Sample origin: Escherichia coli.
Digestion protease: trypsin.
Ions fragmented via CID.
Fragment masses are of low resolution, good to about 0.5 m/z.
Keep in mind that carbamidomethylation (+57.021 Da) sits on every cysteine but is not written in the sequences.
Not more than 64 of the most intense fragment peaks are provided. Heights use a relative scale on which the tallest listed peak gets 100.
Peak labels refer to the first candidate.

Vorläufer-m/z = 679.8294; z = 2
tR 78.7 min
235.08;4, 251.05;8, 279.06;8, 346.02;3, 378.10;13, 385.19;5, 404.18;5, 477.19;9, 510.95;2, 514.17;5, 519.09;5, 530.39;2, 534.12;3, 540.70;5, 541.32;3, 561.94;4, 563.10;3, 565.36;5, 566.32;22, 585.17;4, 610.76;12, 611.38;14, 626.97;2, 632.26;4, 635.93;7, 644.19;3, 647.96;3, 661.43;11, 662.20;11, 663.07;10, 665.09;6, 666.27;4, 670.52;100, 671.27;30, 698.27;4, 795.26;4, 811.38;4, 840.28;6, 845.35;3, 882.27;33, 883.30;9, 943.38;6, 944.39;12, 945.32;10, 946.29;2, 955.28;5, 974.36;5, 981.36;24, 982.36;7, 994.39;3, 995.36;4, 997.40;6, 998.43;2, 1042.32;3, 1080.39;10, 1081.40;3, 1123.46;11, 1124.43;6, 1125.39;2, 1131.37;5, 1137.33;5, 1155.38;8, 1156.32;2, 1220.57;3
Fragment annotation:
mz,ion
404.18,y4+
519.09,y5+ +D
632.26,y6+ +L
795.26,y7+ +M(diox)
882.27,y8+ +S
981.36,y9+ +V
1080.39,y10+ +V
540.70,y10++
279.06,b2+ +DY
378.10,b3+ +V
477.19,b4+ +V
840.28,b7+ +SM(diox)L
955.28,b8+ +D
1042.32,b9+ +S
1155.38,b10+ +L
1137.33,b10-H2O+
251.05,a2+
670.52,precursor-H2O++
883.30,y8+ 13C
982.36,y9+ 13C
1081.40,y10+ 13C
1156.32,b10+ 13C
Peptide: DYVVSM(diox)LDSLGK
Conf.: 90%
Formula: C58H95N13O22S
Theoretical neutral mass: 1357.6435 Da
Matched intensity: 51%
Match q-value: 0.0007
Source protein: Cytosol non-specific dipeptidase (pepD, P15288)
Position in protein: 373-384
Taxon: Escherichia coli
Observed mass: 1357.644 Da
Residues the ladder does not order: D1-Y2, G11-K12